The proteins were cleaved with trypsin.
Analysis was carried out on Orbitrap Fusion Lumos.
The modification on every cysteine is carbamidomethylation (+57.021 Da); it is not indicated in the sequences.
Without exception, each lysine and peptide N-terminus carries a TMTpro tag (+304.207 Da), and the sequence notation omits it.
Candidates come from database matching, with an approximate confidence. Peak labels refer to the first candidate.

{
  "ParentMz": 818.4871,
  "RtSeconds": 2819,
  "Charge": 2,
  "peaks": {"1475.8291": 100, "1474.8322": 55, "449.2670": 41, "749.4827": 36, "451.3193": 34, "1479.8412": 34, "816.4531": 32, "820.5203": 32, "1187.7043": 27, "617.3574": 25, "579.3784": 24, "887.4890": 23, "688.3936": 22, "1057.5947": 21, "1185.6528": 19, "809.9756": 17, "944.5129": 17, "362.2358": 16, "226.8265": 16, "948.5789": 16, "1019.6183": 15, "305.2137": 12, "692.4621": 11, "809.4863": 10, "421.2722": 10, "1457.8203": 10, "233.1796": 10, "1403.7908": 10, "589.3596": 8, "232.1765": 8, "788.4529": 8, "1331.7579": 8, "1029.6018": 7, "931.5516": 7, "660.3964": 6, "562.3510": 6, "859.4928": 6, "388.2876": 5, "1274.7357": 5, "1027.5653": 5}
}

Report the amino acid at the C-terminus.
It is lysine (K).

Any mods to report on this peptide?
No.

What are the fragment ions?
  305.21 intact tag
  362.24 b1
  421.27 a2
  449.27 b2
  451.32 y1
  562.35 y2-NH3
  579.38 y2
  589.36 a4
  617.36 b4
  660.40 a5
  688.39 b5
  692.46 y3
  749.48 y4
  788.45 a6
  809.49 precursor-H2O²⁺
  809.98 precursor-NH3²⁺
  816.45 b6
  820.52 y5
  859.49 a7
  887.49 b7
  931.55 y6-NH3
  944.51 b8
  948.58 y6
  1019.62 y7
  1029.60 a9
  1057.59 b9
  1185.65 b10
  1187.70 y9
  1274.74 y10

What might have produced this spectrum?
GSPAAQAGLQK (almost certain)

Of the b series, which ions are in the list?
b1, b2, b4, b5, b6, b7, b8, b9 and b10.

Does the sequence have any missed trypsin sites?
There are none.

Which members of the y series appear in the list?
y1, y2, y3, y4, y5, y6, y7, y9 and y10.

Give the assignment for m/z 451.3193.
m/z 451.3193 is assigned as y1, that is, the last residue (K), charge 1+.